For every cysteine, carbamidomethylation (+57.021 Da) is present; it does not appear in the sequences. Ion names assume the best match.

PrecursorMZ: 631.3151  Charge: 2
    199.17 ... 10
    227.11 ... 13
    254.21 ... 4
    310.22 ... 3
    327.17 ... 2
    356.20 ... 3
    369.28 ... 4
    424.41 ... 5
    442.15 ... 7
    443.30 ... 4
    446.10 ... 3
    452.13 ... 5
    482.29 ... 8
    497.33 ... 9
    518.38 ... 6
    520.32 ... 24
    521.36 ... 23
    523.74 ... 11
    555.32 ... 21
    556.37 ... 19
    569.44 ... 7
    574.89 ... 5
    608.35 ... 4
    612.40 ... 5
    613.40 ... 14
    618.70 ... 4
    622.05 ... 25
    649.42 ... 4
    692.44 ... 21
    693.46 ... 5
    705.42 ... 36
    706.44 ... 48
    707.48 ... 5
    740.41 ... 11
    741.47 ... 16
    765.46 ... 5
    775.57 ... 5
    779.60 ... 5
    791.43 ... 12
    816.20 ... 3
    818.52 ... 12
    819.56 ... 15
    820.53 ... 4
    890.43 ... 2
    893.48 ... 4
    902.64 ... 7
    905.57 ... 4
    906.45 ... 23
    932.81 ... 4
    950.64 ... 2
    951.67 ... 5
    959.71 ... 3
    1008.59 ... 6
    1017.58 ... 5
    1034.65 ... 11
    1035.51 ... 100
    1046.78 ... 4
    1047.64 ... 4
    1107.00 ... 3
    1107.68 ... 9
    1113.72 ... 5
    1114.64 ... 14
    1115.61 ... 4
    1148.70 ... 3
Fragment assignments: 254.21 = y2, 369.28 = y3, 497.33 = y4, 791.43 = y6, 906.45 = y7, 1035.51 = y8, 518.38 = y8^2, 1148.70 = y9, 574.89 = y9^2, 227.11 = b2, 356.20 = b3, 765.46 = b6, 893.48 = b7, 1008.59 = b8, 1107.68 = b9, 1017.58 = y8-H2O, 199.17 = a2
Candidate sequences:
- LIEDYMQDVK[Label:13C(6)15N(2)] (99%)
Chemical formula: C49[13C]6H88N10[15N]2O19S
Precursor mass error: +0.4 ppm
Share of listed intensity explained: 33%
Backbone bonds with an ion: 8 of 9
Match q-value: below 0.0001
Source protein: Glycine--tRNA ligase (glyQS, A6QHA8)
Location: 102-111
Organism: Staphylococcus aureus
Order not shown by the fragments: Y5-M6

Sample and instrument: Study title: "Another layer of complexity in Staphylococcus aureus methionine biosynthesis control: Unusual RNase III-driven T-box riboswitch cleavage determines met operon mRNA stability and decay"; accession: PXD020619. The material is from Staphylococcus aureus subsp. aureus str. Newman. Sample details: strain: Newman; material: cells; medium: chemically defined medium without methionine; treatment: methionine addition after methionine deprivation; dose: 10 mM methionine. Digest: trypsin. Low-resolution MS/MS; allow 0.5 m/z on fragment masses.